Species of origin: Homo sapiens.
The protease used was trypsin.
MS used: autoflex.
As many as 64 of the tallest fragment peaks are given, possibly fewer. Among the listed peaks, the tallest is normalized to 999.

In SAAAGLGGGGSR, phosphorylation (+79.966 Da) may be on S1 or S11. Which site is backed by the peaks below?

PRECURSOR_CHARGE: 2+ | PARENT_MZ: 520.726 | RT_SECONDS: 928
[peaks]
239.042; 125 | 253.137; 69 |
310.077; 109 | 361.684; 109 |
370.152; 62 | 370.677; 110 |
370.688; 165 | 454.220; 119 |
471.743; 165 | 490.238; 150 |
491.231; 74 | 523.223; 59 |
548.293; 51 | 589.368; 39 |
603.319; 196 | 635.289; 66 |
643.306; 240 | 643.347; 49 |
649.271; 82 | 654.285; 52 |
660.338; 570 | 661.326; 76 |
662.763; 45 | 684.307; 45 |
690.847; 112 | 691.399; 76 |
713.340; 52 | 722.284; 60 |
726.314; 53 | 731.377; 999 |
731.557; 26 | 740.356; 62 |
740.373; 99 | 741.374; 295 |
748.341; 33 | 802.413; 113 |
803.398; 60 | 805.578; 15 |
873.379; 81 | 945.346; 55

S1 bears the modification, and the peptide is S(ph)AAAGLGGGGSR. The fragment evidence, y7 at 603.319, y8 at 660.338 and y9 at 731.377, agrees with S1 but not with S11.

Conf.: 99%
Assigned peaks: b2 = 239.042; b3 = 310.077; p-H3PO4 2+ = 471.743; y6 = 490.238; y7 = 603.319; y8 = 660.338; b9 = 722.284; y9 = 731.377; y10 = 802.413